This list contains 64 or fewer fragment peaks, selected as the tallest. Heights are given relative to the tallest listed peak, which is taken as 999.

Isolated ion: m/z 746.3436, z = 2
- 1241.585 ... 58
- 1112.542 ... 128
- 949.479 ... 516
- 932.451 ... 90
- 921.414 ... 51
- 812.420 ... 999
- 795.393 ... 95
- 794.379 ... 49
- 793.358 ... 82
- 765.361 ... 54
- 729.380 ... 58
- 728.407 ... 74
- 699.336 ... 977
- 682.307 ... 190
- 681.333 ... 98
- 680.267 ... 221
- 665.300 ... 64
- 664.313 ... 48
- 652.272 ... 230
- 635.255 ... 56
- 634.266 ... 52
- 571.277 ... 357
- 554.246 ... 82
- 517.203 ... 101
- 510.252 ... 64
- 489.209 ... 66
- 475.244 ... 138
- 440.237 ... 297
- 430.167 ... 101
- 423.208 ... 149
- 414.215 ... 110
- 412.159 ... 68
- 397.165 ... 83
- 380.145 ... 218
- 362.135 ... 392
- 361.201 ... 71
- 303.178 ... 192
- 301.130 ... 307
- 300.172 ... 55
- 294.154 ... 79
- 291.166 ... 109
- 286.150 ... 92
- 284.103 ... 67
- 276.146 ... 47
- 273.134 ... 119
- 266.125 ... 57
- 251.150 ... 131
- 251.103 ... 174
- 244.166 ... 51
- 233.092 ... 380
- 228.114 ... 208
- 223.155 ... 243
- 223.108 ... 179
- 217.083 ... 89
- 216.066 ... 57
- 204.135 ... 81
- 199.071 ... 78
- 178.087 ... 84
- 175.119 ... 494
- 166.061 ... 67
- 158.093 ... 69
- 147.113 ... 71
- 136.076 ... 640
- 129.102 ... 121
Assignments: 175.119 y1 +R | 303.178 y2 +Q | 440.237 y3 +H | 571.277 y4 +M | 699.336 y5 +Q | 812.420 y6 +I | 949.479 y7 +H | 475.244 y7^2 | 1112.542 y8 +Y | 1241.585 y9 +E | 251.103 b2 +YS | 380.145 b3 +E | 680.267 b5 +YH | 793.358 b6 +I | 921.414 b7 +Q | 158.093 y1-17 | 286.150 y2-17 | 423.208 y3-17 | 554.246 y4-17 | 682.307 y5-17 | 795.393 y6-17 | 932.451 y7-17 | 233.092 b2-18 | 362.135 b3-18 | 223.108 a2 | 652.272 a5 | 765.361 a6 | 199.071 SE-18 internal | 217.083 SE internal | 223.155 HI-28 internal | 251.150 HI internal | 266.125 HQ internal | 273.134 YH-28 internal | 301.130 YH internal | 397.165 QMH internal | 414.215 YHI internal | 510.252 HIQM internal | 517.203 SEYH internal | 136.076 immonium Y
Candidate: YSEYHIQMHQR
Match confidence: secure, 99%
Error: +0.1 ppm | Share of listed intensity explained: 82% | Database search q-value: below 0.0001

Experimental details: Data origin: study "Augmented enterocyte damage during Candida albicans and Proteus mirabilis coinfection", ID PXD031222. The study covers Candida albicans and Proteus mirabilis HI4320. Experimental condition: strain: HI4320; medium: KBM cell culture medium; treatment: none (unconditioned medium); time: 5 h. The peptides result from digestion with trypsin. Mass spectrometer: Q Exactive HF.